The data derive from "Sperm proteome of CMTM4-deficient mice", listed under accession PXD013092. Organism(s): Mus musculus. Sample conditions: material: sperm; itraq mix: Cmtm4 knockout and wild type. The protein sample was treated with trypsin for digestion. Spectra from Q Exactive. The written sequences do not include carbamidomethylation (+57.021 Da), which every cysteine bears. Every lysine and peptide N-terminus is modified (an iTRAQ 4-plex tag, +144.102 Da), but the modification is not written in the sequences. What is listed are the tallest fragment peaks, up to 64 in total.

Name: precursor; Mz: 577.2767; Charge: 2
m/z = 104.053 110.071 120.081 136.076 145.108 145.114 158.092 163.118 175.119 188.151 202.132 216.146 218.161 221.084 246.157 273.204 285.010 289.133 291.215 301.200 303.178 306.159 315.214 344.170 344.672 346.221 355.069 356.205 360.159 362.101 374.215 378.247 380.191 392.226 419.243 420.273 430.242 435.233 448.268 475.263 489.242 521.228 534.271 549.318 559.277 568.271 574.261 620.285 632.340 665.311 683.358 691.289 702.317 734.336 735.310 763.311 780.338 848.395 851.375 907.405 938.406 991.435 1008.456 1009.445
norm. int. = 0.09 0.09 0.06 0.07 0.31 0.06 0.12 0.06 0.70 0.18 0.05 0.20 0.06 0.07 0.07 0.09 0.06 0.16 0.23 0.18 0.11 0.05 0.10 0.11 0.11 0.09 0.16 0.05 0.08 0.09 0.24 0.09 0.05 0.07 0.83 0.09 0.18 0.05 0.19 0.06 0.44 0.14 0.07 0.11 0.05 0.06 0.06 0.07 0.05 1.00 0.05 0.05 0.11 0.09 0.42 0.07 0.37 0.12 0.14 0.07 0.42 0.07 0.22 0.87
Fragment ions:
y1 +R 175.119
y2 +M 306.159
y3 +L 419.243
y4 +D 534.271
y5 +M 665.311
y6 +N[Deamidated] 780.338
y7 +A 851.375
y8 +S 938.406
b1 +A 216.146
b2 +S 303.178
b3 +A 374.215
b4 +N[Deamidated] 489.242
b5 +M 620.285
b6 +D 735.310
b7 +L 848.395
y1-NH3 158.092
y2-NH3 289.133
y6-NH3 763.311
b3-H2O 356.205
a1 188.151
a3 346.221
parent-H2O++ 568.271
int MDL 360.159
int N[Deamidated]MD 362.101
immonium M 104.053
cleaved tag 145.108
Best candidate: ASAN[Deamidated]MDLMR
Estimated probability: 0.99
Modifications: deamidation on N4
Theoretical neutral mass: 1152.5389 Da
Mass error: -0.1 ppm
Backbone bonds with an ion: 8 of 8
Protein's organism: Mus musculus
Precursor neutral mass: 1152.539 Da
Stretches of unproven order: none